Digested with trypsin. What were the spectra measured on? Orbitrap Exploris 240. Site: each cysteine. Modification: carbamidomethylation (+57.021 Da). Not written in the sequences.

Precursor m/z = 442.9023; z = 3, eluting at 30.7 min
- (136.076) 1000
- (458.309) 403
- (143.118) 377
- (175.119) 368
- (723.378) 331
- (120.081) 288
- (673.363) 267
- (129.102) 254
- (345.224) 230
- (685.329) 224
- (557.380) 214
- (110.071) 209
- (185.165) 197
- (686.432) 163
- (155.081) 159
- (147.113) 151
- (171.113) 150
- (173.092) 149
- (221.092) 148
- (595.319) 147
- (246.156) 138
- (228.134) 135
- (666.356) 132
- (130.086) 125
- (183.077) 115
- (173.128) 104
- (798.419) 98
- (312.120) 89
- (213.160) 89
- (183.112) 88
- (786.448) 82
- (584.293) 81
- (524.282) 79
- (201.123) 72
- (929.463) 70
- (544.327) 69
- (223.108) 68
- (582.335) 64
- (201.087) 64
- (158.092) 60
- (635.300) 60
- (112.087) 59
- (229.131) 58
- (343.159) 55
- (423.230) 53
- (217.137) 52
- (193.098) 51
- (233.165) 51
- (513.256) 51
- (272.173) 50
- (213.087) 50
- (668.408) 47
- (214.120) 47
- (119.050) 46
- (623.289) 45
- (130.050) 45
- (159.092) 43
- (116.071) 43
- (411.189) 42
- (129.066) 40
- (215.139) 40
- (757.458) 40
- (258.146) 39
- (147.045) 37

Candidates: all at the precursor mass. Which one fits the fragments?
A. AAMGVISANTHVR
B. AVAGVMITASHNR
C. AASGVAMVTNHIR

Result: B, AVAGVMITASHNR.

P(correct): 99%
Fragment matches:
- 110.07: imm. H
- 112.09: imm. R-NH3
- 143.12: a2
- 158.09: y1-NH3
- 171.11: b2
- 175.12: y1
- 228.13: int(VAG)
- 513.26: y4
- 584.29: y5
- 685.33: y6
- 798.42: y7
- 929.46: y8
Likely co-fragmented peptide: YGAATFTR (2+, m/z 443.72): b2 221.09, y4 524.28, y5 595.32, y6 666.36, y7 723.38